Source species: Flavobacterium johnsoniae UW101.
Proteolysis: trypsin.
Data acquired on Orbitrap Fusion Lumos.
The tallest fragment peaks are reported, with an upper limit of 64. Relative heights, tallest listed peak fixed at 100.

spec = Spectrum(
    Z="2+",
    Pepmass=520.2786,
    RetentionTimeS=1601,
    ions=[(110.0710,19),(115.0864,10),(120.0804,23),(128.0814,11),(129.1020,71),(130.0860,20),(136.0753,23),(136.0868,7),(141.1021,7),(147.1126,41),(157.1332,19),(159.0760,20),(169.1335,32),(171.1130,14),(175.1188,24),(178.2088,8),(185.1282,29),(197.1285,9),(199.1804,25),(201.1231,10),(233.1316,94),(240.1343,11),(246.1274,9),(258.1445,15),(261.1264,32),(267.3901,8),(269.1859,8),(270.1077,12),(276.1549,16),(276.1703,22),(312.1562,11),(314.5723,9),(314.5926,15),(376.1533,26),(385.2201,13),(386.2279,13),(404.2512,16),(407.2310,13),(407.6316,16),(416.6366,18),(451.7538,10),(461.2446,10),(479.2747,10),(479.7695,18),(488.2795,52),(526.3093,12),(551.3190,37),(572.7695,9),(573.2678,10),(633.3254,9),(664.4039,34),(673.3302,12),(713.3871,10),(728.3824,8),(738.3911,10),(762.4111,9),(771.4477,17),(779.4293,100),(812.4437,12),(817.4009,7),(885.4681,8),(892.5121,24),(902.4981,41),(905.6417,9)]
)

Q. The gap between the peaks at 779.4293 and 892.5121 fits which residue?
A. The spacing of 113.0828 matches leucine or isoleucine (L/I), whose residue mass is 113.0841.

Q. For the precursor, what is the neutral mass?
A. First m/z − 1.00728, then × 2: 1038.543 Da.

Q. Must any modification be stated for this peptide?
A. Yes. Present: oxidation on M1.

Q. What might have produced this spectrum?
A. M(+15.99)LDIFKEK
ID confidence: almost certain, 99%

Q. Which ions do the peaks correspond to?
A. 120.0804 imm(F); 129.1020 y1-H2O+; 130.0860 y1-NH3+; 147.1126 y1+; 197.1285 b2-CH4SO+; 233.1316 a2+; 258.1445 y2-H2O+; 261.1264 b2+; 276.1549 y2+; 312.1562 b3-CH4SO+; 376.1533 b3+; 404.2512 y3+; 488.2795 parent-CH4SO++; 551.3190 y4+; 664.4039 y5+; 779.4293 y6+; 892.5121 y7+

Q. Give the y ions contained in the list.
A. y1, y2, y3, y4, y5, y6 and y7.

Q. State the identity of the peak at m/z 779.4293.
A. The peak at m/z 779.4293 is the ion y6+, which here means the last 6 residues (DIFKEK), charge 1+.

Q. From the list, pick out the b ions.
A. b2 and b3.